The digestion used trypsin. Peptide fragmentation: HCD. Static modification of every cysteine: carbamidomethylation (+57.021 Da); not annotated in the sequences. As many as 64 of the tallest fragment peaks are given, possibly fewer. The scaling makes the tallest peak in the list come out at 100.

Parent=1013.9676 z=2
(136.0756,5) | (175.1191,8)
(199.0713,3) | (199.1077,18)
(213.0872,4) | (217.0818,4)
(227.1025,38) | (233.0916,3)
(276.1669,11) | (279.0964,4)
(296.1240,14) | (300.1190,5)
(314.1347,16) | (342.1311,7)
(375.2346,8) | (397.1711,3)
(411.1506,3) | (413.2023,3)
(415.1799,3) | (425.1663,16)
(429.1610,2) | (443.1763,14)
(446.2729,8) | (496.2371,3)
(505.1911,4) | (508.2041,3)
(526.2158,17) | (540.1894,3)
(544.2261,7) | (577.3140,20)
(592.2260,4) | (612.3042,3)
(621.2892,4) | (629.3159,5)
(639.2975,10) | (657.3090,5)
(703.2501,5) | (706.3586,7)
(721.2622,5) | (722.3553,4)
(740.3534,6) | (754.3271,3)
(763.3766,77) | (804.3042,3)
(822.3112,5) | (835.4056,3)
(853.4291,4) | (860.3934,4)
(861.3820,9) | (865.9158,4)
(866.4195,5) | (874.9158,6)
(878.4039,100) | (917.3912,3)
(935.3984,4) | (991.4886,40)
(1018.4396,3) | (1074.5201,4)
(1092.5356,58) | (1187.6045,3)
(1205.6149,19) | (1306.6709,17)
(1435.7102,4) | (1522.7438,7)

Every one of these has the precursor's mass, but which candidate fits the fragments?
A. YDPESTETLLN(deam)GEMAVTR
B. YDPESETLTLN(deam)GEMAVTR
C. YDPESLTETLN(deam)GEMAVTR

B - YDPESETLTLN(deam)GEMAVTR. Per candidate, the matched b and y ions number 17 for A, 21 for B and 17 for C.

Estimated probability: 0.99
Annotation: y1 = 175.1191, y2 = 276.1669, y3 = 375.2346, y4 = 446.2729, y5 = 577.3140, y6 = 706.3586, y7 = 763.3766, y8 = 878.4039, y9 = 991.4886, y10 = 1092.5356, y11 = 1205.6149, y12 = 1306.6709, y13 = 1435.7102, y14 = 1522.7438, y16²⁺ = 874.9158, b2 = 279.0964, b4 = 505.1911, b5 = 592.2260, b6 = 721.2622, b7 = 822.3112, b8 = 935.3984, y8-H2O = 860.3934, y8-NH3 = 861.3820, y10-H2O = 1074.5201, y11-H2O = 1187.6045, y16-H2O²⁺ = 865.9158, b6-H2O = 703.2501, b7-H2O = 804.3042, b8-H2O = 917.3912, b9-H2O = 1018.4396, internal ES-H2O = 199.0713, internal PE-CO = 199.1077, internal DP = 213.0872, internal ES = 217.0818, internal PE = 227.1025, internal PES-H2O = 296.1240, internal PES = 314.1347, internal DPE = 342.1311, internal LN(deam)GE = 415.1799, internal DPES = 429.1610, internal PESE = 443.1763, internal PESET = 544.2261, internal PESETL = 657.3090, imm(Y) = 136.0756, y16-H2O²⁺ iso1 = 866.4195